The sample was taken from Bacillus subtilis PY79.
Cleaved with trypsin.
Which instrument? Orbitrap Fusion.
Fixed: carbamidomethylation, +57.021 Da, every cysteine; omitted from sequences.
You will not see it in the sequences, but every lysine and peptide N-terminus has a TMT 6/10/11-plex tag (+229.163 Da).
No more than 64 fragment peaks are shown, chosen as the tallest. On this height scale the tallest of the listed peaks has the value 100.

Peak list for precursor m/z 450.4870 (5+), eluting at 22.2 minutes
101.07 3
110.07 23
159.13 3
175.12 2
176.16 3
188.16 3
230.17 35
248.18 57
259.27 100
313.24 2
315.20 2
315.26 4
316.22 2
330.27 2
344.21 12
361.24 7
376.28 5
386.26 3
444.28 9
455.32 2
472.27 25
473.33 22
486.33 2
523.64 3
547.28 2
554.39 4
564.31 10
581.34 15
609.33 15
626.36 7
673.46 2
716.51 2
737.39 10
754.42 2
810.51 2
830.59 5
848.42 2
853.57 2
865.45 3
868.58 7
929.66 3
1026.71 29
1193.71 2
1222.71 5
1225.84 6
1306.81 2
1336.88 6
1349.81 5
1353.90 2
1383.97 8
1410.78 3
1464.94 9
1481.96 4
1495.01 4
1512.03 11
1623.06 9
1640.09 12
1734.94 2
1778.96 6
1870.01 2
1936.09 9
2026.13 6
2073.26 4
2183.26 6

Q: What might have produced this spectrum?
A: NQHQQKPVKPK
Match probability: 0.99
Lower-ranked matches: n/a

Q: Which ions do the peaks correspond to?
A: y(1) (376.28), y(2) (473.33), y(3) (830.59), y(4) (929.66), y(5) (1026.71), y(6) (1383.97), y(7) (1512.03), y(8) (1640.09), b(1) (344.21), b(2) (472.27), b(3) (609.33), b(4) (737.39), b(5) (865.45), b(6) (1222.71), y(2)-18 (455.32), y(7)-17 (1495.01), y(8)-17 (1623.06), b(5)-17 (848.42), a(1) (316.22), a(2) (444.28), a(3) (581.34), internal-KPV (554.39), immonium Q (101.07), immonium H (110.07), cleaved tag (230.17)

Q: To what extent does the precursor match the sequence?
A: Error in ppm: 0.0 (calculated m/z 450.4870).

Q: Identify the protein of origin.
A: Translation initiation factor IF-2 (infB, P17889), residues 120 to 130.

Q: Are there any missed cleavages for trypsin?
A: It has none.